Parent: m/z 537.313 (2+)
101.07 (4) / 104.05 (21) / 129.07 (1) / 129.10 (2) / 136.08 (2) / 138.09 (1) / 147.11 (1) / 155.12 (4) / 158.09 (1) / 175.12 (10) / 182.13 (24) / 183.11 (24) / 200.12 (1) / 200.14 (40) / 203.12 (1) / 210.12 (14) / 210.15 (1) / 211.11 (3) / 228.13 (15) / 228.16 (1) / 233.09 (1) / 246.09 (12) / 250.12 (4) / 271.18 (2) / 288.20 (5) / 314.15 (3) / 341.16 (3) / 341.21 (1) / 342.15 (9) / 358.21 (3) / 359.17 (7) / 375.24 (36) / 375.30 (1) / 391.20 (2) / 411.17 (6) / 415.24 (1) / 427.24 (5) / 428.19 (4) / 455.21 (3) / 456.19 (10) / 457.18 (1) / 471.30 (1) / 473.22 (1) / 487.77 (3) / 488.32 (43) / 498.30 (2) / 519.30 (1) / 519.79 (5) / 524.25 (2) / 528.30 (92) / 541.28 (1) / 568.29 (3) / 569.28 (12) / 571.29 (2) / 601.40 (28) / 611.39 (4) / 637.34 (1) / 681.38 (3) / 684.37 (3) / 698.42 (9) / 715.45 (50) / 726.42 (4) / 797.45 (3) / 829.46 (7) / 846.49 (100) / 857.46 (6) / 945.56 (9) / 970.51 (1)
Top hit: QVMNLLSLR
Chance of being right: 99%
Mods: none | Theoretical neutral mass: 1072.6063 Da | Share of listed intensity explained: 80% | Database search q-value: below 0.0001 | Protein match: histidine kinase (Celly_1787, F0RBX6) | Protein positions: 154-162
Annotated peaks: 101.07 (a1+); 104.05 (imm(M)); 158.09 (y1-NH3+); 175.12 (y1+); 200.14 (a2+); 210.12 (b2-H2O+); 211.11 (b2-NH3+); 228.13 (b2+); 246.09 (internal MN); 271.18 (y2-NH3+); 288.20 (y2+); 341.16 (b3-H2O+); 342.15 (b3-NH3+); 358.21 (y3-NH3+); 359.17 (b3+); 375.24 (y3+); 415.24 (y7-NH3++); 455.21 (b4-H2O+); 456.19 (b4-NH3+); 473.22 (b4+); 488.32 (y4+); 528.30 (p-H2O++); 568.29 (b5-H2O+); 569.28 (b5-NH3+); 601.40 (y5+); 698.42 (y6-NH3+); 715.45 (y6+); 829.46 (y7-NH3+); 846.49 (y7+); 945.56 (y8+)

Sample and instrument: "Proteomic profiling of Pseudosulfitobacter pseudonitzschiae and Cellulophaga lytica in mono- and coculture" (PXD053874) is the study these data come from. Species in the dataset: Cellulophaga lytica and Pseudosulfitobacter pseudonitzschiae. Sample details: material: cells from agar colonies; medium: RMAR agar (1.2% agar). The protease used was trypsin. Acquisition: HCD on Orbitrap Exploris 480.